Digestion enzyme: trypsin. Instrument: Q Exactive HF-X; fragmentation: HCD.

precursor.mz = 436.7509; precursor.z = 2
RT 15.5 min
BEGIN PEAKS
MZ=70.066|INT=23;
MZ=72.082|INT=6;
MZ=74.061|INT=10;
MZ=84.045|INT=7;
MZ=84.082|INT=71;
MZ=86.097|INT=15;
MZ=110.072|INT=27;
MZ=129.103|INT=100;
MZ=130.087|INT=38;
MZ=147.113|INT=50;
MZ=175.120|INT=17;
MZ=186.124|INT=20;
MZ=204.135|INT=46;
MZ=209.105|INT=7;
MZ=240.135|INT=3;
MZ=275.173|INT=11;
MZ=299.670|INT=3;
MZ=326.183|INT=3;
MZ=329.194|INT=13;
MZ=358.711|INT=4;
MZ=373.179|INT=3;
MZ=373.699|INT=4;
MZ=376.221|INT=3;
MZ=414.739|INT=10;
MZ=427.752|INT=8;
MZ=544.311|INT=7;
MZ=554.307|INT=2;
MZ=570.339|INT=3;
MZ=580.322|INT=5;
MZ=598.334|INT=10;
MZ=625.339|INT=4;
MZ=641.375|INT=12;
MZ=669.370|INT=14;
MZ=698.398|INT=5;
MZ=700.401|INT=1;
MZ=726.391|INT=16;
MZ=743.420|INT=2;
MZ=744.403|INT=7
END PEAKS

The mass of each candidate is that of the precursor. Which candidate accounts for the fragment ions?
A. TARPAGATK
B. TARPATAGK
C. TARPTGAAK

Option B. Ion matches (b and y): 8 for A, 10 for B and 5 for C.

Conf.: confident
Peak annotations: imm. P at 70.066 | a1 at 74.061 | imm. K-NH3 at 84.082 | y1-H2O at 129.103 | y1-NH3 at 130.087 | y1 at 147.113 | y2-H2O at 186.124 | y2 at 204.135 | y3 at 275.173 | b6 2+ at 299.670 | b7-H2O 2+ at 326.183 | b3 at 329.194 | y4 at 376.221 | prec-H2O 2+ at 427.752 | y6 at 544.311 | a6 at 570.339 | b6-H2O at 580.322 | b6 at 598.334 | a7 at 641.375 | b7 at 669.370 | a8 at 698.398 | b8 at 726.391